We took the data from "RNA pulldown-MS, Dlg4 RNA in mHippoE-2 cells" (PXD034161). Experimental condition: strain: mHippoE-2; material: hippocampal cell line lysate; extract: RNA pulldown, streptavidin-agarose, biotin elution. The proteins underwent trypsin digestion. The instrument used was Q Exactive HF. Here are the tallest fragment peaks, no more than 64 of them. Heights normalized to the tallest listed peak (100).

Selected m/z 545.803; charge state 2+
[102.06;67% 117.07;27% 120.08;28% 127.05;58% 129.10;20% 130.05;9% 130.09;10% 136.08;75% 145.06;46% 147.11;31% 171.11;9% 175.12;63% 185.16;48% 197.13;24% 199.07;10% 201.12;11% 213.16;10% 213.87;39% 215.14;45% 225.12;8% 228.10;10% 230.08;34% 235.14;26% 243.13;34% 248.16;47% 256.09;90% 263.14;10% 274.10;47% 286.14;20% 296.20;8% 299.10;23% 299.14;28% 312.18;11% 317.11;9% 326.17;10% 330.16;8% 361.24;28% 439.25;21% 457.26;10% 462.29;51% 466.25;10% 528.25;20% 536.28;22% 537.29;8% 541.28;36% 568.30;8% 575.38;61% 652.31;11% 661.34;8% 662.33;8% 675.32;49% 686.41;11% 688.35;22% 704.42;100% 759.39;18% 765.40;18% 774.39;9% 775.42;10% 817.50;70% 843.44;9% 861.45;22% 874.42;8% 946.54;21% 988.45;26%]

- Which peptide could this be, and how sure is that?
  GSELEITLTK
Estimated probability: 99%
Next best: n/a

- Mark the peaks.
  * 102.06 = immonium E
* 117.07 = a(2)
* 127.05 = b(2)-H2O
* 129.10 = y(1)-H2O
* 130.09 = y(1)-NH3
* 145.06 = b(2)
* 147.11 = y(1)
* 197.13 = int. IT-H2O
* 215.14 = int. IT
* 225.12 = int. EL-H2O
* 243.13 = int. EL
* 248.16 = y(2)
* 256.09 = b(3)-H2O
* 274.10 = b(3)
* 330.16 = int. SEL
* 361.24 = y(3)
* 457.26 = int. LEIT
* 462.29 = y(4)
* 537.29 = prec-NH3++
* 575.38 = y(5)
* 686.41 = y(6)-H2O
* 704.42 = y(6)
* 817.50 = y(7)
* 843.44 = b(8)
* 946.54 = y(8)